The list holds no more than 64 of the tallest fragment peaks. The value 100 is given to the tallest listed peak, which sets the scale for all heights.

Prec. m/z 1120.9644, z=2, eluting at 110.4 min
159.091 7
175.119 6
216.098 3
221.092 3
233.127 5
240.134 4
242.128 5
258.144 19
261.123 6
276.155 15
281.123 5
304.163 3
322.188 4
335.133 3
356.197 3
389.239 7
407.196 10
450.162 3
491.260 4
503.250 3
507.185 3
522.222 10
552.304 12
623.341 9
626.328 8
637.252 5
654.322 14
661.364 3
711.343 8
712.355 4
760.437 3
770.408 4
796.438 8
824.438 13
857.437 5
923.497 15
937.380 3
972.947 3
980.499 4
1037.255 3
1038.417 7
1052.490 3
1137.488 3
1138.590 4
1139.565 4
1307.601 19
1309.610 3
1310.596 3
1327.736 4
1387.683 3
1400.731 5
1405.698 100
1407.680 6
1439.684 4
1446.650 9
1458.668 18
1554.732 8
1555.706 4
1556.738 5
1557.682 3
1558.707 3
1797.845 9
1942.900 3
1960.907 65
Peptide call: YGNDGC[Carbamidomethyl]QGGTMDQSFAYLEK [0.99]
Molecular formula: C94H137N25O35S2
Theoretical neutral mass: 2239.9150 Da
Matched intensity: 17%
Cleavages seen: 11 of 19
Fragment matches:
y2-H2O: 258.14
y2: 276.16
y4: 552.30
y5: 623.34
y13: 1446.65
y3: 389.24
y7: 857.44
y6: 770.41
b4: 450.16
y14-NH3: 1557.68
b3: 335.13
b2: 221.09
b5: 507.19

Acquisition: The sample material stems from Schistosoma mansoni. Sample conditions: material: male posterior third (back end); time: adult, 45 days after mouse infection; sex: male. Proteolysis was carried out with trypsin.